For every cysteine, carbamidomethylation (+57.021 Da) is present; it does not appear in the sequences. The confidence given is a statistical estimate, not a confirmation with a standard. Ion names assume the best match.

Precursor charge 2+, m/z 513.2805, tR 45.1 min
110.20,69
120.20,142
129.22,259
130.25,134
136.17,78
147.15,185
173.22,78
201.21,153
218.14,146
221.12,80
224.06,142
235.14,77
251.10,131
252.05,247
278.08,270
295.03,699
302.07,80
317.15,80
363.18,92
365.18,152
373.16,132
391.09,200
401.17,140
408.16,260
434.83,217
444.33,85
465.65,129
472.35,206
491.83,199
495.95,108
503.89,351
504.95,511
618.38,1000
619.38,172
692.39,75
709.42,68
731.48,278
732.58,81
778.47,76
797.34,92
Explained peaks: {"110.20": "Imm-H", "120.20": "Imm-F", "147.15": "y(1)", "201.21": "y(2)-NH3", "218.14": "y(2)", "278.08": "b(2)-NH3", "295.03": "b(2)", "317.15": "y(3)", "391.09": "b(3)-NH3", "408.16": "b(3)", "434.83": "y(8)++", "503.89": "parent-H2O++", "618.38": "y(6)", "619.38": "y(6) iso1", "692.39": "b(6)-NH3", "709.42": "b(6)", "731.48": "y(7)", "732.58": "y(7) iso1"}
Best match: [Carbamyl]-NHLPGFVAK (prob. 80%)
Precursor neutral mass: 1024.546 Da

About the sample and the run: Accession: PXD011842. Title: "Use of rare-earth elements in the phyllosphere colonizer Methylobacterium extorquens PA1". The sample was taken from Methylorubrum extorquens PA1. Experimental condition: strain: PA1; material: bacterial cells; setting: in planta (Arabidopsis thaliana phyllosphere). Digestion of the proteins employed trypsin. Tandem mass spectra were obtained on Orbitrap Fusion by means of HCD fragmentation. MS2 resolution: low (0.5 m/z tolerance).